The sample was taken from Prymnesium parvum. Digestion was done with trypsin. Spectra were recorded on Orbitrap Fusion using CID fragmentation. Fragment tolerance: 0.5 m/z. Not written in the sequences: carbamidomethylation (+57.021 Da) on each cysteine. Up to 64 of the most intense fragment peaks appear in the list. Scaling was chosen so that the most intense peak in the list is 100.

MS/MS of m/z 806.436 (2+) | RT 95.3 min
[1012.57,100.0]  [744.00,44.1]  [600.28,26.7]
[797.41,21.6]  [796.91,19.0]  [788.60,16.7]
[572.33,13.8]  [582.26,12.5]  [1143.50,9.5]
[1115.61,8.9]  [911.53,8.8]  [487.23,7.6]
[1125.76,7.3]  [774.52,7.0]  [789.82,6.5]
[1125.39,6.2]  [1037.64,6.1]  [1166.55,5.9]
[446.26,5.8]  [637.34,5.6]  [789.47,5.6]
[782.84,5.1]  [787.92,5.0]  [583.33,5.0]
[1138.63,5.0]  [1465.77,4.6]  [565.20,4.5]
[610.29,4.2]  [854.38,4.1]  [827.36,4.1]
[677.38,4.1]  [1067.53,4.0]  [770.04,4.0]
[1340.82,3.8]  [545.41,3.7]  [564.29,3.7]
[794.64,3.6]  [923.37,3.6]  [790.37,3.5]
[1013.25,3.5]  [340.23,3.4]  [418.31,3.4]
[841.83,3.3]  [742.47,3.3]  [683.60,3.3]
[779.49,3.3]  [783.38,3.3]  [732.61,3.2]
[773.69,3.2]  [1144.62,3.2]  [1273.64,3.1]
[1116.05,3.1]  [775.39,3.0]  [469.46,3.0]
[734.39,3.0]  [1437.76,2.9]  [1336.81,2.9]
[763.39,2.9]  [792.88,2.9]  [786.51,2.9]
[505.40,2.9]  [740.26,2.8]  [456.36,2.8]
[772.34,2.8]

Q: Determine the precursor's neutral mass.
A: 1610.857 Da, the result of (m/z minus 1.00728) times 2.

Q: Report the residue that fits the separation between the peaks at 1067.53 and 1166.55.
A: The gap comes to 99.02. The residue that fits is valine (V), residue mass 99.07.

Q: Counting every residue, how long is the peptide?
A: The peptide is 15 residues long.

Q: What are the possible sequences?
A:
#1 SPSSQIPEGAIVWIK: near certain, 99%

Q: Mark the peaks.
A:
| m/z | ion |
|---|---|
| 446.26 | y3 |
| 487.23 | b5 |
| 545.41 | y4 |
| 572.33 | a6 |
| 582.26 | b6-H2O |
| 600.28 | b6 |
| 786.51 | y7 |
| 797.41 | precursor-H2O++ |
| 1012.57 | y9 |
| 1067.53 | b11 |
| 1125.76 | y10 |
| 1138.63 | a12 |
| 1166.55 | b12 |
| 1340.82 | y12 |
| 1437.76 | a14 |
| 1465.77 | b14 |

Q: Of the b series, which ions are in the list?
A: b5, b6, b11, b12 and b14.